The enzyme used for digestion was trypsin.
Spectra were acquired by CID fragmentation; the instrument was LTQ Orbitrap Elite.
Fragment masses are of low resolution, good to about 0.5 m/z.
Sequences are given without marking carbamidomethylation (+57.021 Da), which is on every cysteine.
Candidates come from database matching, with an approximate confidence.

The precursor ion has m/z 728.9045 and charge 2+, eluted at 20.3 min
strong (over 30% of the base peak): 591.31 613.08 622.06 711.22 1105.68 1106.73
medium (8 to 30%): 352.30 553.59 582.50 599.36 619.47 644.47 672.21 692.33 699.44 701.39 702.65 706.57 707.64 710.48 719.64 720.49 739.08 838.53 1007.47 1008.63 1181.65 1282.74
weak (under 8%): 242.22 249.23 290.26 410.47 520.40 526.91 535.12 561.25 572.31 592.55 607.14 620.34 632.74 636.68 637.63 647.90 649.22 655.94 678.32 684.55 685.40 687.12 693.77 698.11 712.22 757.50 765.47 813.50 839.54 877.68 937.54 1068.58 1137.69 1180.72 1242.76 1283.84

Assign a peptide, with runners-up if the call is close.
* TLHPAVHGGILADR - 99%

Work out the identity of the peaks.
y2+ at 290.26; b3+ at 352.30; b5+ at 520.40; y11++ at 553.59; y12-H2O++ at 613.08; b6+ at 619.47; b6+ M+1 at 620.34; y12++ at 622.06; y6+ at 644.47; y7+ at 701.39; b8+ at 813.50; y8+ at 838.53; y8+ M+1 at 839.54; y9+ at 937.54; y10+ at 1008.63; y11+ at 1105.68; y11+ M+1 at 1106.73; y12+ at 1242.76; b13+ at 1282.74; b13+ M+1 at 1283.84

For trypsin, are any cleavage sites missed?
There are none.

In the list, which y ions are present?
y2, y6, y7, y8, y9, y10, y11 and y12.